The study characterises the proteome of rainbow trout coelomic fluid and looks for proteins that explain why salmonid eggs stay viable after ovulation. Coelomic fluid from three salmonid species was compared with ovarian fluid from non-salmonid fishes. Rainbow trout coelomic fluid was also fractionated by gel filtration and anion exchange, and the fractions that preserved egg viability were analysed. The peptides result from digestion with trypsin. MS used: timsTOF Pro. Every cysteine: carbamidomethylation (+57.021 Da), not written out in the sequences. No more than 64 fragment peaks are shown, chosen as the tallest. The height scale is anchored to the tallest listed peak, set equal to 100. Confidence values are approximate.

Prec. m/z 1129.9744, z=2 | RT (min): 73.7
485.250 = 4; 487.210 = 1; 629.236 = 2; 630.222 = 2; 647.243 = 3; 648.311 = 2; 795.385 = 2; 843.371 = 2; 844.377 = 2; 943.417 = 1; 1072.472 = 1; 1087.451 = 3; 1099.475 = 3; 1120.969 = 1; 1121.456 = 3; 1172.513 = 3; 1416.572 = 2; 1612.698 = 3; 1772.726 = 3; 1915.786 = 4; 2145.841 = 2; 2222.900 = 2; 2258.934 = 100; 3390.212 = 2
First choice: LNDGSCPVDETEM[Oxidation]FYYFR
Estimated confidence: fairly high, 90%
Next best: none
Monoisotopic mass: 2257.9296 Da; Explained intensity: 90%; Bond coverage: 8 of 17; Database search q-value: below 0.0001; Neutral mass: 2257.934 Da
Marked peaks:
485.250 = 4 y3; 487.210 = 1 b5; 629.236 = 2 b6-H2O; 630.222 = 2 b6-NH3; 647.243 = 3 b6; 648.311 = 2 y4; 795.385 = 2 y5; 843.371 = 2 b8; 844.377 = 2 ?; 943.417 = 1 ?; 1072.472 = 1 ?; 1087.451 = 3 b10; 1099.475 = 3 ?; 1120.969 = 1 prec-H2O 2+; 1121.456 = 3 prec-NH3 2+; 1172.513 = 3 y8; 1416.572 = 2 y10; 1612.698 = 3 y12; 1772.726 = 3 y13; 1915.786 = 4 ?; 2145.841 = 2 y17; 2222.900 = 2 ?; 2258.934 = 100 prec; 3390.212 = 2 ?